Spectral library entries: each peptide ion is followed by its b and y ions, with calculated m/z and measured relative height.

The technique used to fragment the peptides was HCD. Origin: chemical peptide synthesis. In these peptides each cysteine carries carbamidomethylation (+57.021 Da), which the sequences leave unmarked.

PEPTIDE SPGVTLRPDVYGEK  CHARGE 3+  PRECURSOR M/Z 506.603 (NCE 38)
147.113	733	y1
185.092	461	b2
242.114	376	b3
276.155	154	y2
333.177	485	y3
341.182	34	b4
356.211	8	b7^2+
404.198	20	y7^2+
442.230	3	b5
462.251	14	b9^2+
496.240	213	y4
511.785	3	b10^2+
538.790	90	y9^2+
555.314	3	b6
589.314	456	y10^2+
593.317	7	b11^2+
595.309	160	y5
638.848	199	y11^2+
667.359	999	y12^2+
710.336	15	y6
711.415	4	b7
715.886	54	y13^2+
807.388	136	y7
923.495	16	b9
963.489	23	y8
1022.563	7	b10
1076.573	35	y9
1177.621	59	y10
1242.648	4	b12
1333.711	9	y12

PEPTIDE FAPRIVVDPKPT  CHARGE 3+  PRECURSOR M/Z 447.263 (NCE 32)
120.066	49	y1
217.118	999	y2
219.113	177	b2
221.637	24	y4^2+
236.637	22	b4^2+
345.213	52	y3
442.266	471	y4
472.267	49	b4
561.338	111	y10^2+
562.335	15	b10^2+
585.351	76	b5
596.856	24	y11^2+
684.419	103	b6
783.488	21	b7
898.515	38	b8

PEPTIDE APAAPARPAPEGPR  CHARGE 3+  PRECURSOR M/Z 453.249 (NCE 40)
169.097	452	b2
175.119	448	y1
240.134	237	b3
272.172	130	y2
311.171	59	b4
329.193	231	y3
524.288	534	y10^2+
555.289	117	y5
559.807	539	y11^2+
595.325	999	y12^2+
643.852	119	y13^2+
723.378	285	y7